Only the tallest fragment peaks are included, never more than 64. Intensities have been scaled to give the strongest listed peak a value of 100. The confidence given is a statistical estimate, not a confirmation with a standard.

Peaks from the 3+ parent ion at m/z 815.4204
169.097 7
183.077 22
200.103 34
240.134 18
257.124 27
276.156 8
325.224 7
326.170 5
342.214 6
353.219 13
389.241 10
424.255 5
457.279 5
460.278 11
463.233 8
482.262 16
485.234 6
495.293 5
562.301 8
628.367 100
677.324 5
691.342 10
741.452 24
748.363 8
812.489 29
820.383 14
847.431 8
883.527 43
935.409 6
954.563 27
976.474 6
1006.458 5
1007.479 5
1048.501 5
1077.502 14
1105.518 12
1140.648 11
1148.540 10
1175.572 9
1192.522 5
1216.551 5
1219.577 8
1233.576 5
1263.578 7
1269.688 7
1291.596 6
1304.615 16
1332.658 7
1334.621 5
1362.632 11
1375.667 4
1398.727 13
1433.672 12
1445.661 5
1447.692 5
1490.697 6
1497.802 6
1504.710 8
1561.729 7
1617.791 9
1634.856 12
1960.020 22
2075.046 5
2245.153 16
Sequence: AQGLDPVEHVEEWAAALPAALEK, probability 99%
Chemical formula: C110H170N28O35 | Calculated monoisotopic mass: 2443.2383 Da | Precursor error: +0.4 ppm | Share of listed intensity explained: 71% | Cleavages seen: 17 of 22 | Measured neutral mass: 2443.239 Da
Fragment matches:
169.097 7 int. PA
183.077 22 b2-NH3
200.103 34 b2
240.134 18 int. PAA
257.124 27 b3
276.156 8 y2
325.224 7 unknown
326.170 5 int. LDP
342.214 6 unknown
353.219 13 int. AALP
389.241 10 y3
424.255 5 unknown
457.279 5 unknown
460.278 11 y4
463.233 8 int. PVEH
482.262 16 int. PAALE
485.234 6 b5
495.293 5 unknown
562.301 8 int. PVEHV
628.367 100 y6
677.324 5 unknown
691.342 10 int. PVEHVE
741.452 24 y7
748.363 8 unknown
812.489 29 y8
820.383 14 unknown
847.431 8 unknown
883.527 43 y9
935.409 6 unknown
954.563 27 y10
976.474 6 unknown
1006.458 5 unknown
1007.479 5 unknown
1048.501 5 unknown
1077.502 14 unknown
1105.518 12 unknown
1140.648 11 y11
1148.540 10 unknown
1175.572 9 b11
1192.522 5 unknown
1216.551 5 unknown
1219.577 8 unknown
1233.576 5 unknown
1263.578 7 unknown
1269.688 7 y12
1291.596 6 unknown
1304.615 16 b12
1332.658 7 unknown
1334.621 5 unknown
1362.632 11 unknown
1375.667 4 unknown
1398.727 13 y13
1433.672 12 unknown
1445.661 5 unknown
1447.692 5 unknown
1490.697 6 b13
1497.802 6 y14
1504.710 8 unknown
1561.729 7 b14
1617.791 9 unknown
1634.856 12 y15
1960.020 22 y18
2075.046 5 y19
2245.153 16 y21

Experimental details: Taxonomy: Streptomyces rimosus subsp. rimosus. The sample: material: cells. Cleaved with trypsin. The experiment used Q Exactive HF as its mass spectrometer. Where isotope peaks gave a fragment's charge, it was converted to its singly charged m/z.